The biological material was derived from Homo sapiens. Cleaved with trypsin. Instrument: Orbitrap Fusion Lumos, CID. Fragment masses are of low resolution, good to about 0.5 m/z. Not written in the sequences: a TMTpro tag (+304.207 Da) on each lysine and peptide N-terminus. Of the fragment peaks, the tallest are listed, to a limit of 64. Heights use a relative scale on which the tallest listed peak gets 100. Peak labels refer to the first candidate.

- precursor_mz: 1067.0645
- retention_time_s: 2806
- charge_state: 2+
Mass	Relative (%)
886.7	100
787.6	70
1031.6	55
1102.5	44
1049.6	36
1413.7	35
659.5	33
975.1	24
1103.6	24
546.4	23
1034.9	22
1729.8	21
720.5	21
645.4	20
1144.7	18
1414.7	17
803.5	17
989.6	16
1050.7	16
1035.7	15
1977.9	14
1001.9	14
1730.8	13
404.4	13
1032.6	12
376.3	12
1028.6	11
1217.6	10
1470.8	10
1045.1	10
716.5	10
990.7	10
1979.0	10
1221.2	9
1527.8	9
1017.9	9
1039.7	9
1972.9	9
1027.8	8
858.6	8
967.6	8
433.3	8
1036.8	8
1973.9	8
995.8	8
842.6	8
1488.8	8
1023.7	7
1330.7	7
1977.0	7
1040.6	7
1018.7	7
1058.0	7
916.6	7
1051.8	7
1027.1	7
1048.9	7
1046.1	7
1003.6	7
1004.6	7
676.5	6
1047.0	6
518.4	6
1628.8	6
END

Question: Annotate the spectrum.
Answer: 376.3 = a1; 404.4 = b1; 645.4 = y6; 716.5 = y7; 720.5 = b4; 803.5 = y8; 916.6 = b6; 989.6 = y9; 990.7 = y9 13C; 1003.6 = a7; 1031.6 = b7; 1032.6 = b7 13C; 1058.0 = prec-H2O^2; 1102.5 = y10; 1103.6 = y10 13C; 1144.7 = b8; 1217.6 = y11; 1330.7 = b9; 1413.7 = y13; 1414.7 = y13 13C; 1470.8 = b11-H2O; 1488.8 = b11; 1527.8 = y14; 1628.8 = y15; 1729.8 = y16; 1730.8 = y16 13C

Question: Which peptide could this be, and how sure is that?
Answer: VTTNPVDLWSAPSSQAR (confidence 99%)

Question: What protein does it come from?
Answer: NPC intracellular cholesterol transporter 1 (NPC1, O15118), residues 373 to 389.

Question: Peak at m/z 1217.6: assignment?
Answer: Peak at m/z 1217.6, assigned y11: the last 11 residues (DLWSAPSSQAR), charge 1+.

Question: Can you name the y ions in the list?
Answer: y6, y7, y8, y9, y10, y11, y13, y14, y15 and y16.

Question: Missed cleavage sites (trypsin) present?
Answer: Missed sites: 0.